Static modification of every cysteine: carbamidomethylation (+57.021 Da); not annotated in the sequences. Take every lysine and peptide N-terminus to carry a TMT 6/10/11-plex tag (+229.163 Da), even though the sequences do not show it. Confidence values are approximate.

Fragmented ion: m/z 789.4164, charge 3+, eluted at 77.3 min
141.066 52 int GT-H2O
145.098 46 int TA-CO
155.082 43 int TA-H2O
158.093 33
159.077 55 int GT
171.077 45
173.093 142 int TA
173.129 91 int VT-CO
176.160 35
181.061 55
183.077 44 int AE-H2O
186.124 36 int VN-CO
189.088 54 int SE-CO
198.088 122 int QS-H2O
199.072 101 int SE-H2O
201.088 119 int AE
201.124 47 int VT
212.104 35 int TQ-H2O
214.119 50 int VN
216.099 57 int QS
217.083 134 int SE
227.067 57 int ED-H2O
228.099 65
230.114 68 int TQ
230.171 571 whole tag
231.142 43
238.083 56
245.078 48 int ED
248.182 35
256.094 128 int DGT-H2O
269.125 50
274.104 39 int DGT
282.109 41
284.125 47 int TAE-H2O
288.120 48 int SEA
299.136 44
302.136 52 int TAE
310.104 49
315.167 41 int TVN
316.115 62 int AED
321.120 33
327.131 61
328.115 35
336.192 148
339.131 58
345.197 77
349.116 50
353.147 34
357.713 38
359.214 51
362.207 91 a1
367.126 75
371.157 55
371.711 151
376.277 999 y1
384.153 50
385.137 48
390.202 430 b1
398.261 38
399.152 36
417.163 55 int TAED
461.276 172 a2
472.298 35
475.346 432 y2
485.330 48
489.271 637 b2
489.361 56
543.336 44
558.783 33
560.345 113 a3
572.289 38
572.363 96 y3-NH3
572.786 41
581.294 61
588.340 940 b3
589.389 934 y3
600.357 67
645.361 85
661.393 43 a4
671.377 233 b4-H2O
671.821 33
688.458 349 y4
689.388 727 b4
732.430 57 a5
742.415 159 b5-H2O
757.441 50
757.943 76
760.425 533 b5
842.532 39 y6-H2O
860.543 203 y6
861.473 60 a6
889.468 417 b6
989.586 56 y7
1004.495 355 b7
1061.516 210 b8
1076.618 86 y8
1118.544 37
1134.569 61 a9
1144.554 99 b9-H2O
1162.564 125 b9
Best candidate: CVVTAEDGTQSEATVNVK, probability 99%
Chemical formula: C93[13C]8H170N24[15N]2O36S; Calculated mass: 2365.2201 Da; Bond coverage: 16 of 17; Neutral mass: 2365.227 Da; Residues whose order the peaks leave open: A13-T14

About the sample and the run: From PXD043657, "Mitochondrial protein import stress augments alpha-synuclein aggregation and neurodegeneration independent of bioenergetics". Sample organism: Mus musculus. The proteins underwent trypsin digestion. The data come from Orbitrap Fusion Lumos.